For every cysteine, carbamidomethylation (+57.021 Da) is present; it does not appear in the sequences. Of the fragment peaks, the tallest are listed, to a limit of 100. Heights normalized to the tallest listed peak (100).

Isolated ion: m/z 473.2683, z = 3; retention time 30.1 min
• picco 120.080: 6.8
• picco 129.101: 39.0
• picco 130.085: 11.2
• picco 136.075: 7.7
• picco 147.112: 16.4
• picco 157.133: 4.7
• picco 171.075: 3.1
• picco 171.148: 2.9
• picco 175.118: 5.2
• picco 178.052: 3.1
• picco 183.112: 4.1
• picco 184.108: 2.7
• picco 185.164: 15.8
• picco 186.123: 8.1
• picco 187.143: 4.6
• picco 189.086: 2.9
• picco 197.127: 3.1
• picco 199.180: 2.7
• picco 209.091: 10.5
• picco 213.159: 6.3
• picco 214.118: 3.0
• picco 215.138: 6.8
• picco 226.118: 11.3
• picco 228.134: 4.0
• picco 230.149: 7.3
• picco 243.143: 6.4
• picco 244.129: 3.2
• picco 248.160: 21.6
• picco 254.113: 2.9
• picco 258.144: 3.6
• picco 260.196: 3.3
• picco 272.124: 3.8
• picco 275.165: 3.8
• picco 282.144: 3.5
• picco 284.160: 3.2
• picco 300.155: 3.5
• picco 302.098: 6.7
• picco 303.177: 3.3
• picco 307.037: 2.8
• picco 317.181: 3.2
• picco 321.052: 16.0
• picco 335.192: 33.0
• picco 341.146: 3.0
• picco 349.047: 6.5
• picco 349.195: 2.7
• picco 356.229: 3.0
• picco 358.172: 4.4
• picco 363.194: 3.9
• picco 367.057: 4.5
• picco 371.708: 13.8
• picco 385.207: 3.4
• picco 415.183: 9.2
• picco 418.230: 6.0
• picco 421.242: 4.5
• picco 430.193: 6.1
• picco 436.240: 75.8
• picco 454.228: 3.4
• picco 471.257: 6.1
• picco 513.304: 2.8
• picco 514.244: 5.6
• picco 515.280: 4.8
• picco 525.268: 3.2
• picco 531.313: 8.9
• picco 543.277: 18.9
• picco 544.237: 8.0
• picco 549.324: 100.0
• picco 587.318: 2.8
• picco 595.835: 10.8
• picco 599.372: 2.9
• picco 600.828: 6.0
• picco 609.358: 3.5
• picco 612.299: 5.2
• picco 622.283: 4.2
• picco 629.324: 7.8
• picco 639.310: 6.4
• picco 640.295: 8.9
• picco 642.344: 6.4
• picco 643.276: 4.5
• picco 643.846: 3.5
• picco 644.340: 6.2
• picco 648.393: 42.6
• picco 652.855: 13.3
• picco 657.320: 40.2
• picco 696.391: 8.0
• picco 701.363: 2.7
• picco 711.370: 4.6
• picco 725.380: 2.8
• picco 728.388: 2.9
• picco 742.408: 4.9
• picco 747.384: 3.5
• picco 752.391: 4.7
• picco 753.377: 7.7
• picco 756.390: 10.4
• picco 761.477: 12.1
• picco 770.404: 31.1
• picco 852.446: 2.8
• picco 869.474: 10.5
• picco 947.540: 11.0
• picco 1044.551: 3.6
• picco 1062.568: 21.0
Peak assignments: 147.112 [y1 +K] | 248.160 [y2 +T] | 335.192 [y3 +S] | 436.240 [y4 +T] | 549.324 [y5 +I] | 275.165 [y5^2+] | 648.393 [y6 +V] | 761.477 [y7 +L] | 947.540 [y9 +GE] | 1062.568 [y10 +D] | 595.835 [y11^2+ +K] | 652.855 [y12^2+ +N] | 228.134 [b2 +IN] | 356.229 [b3 +K] | 471.257 [b4 +D] | 657.320 [b6 +GE] | 770.404 [b7 +L] | 869.474 [b8 +V] | 129.101 [y1-18] | 130.085 [y1-17] | 230.149 [y2-18] | 317.181 [y3-18] | 418.230 [y4-18] | 531.313 [y5-18] | 1044.551 [y10-18] | 587.318 [y11-17^2+] | 643.846 [y12-18^2+] | 644.340 [y12-17^2+] | 454.228 [b4-17] | 639.310 [b6-18] | 640.295 [b6-17] | 752.391 [b7-18] | 753.377 [b7-17] | 852.446 [b8-17] | 629.324 [a6] | 742.408 [a7] | 171.075 [int(TS-18)] | 185.164 [int(LV-28)] | 187.143 [int(IT-28)] | 189.086 [int(TS)] | 197.127 [int(IT-18)] | 213.159 [int(LV)] | 215.138 [int(IT)] | 243.143 [int(NK)] | 244.129 [int(KD)] | 282.144 [int(GEL-18)] | 300.155 [int(GEL)] | 302.098 [int(DGE)] | 358.172 [int(NKD)] | 415.183 [int(DGEL)] | 430.193 [int(KDGE)]
Top hit: INKDGELVITSTK (very strong, 99%)
PTMs: none
Chemical formula: C61H108N16O22
Monoisotopic mass: 1416.7824 Da
Matched intensity: 72%
Protein: Prokaryotic-type class I peptide chain release factors domain-containing protein (KIW84_042112, A0A9D5AS68)
Protein positions: 152-164
Protein's organism: Pisum sativum
Neutral mass: 1416.783 Da

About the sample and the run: Species: Lathyrus oleraceus. The sample: material: chloroplast membrane fraction; extract: sucrose gradient membrane fraction, in-gel tryptic digest. enzyme=trypsin. Mass spectrometer used: Orbitrap Eclipse.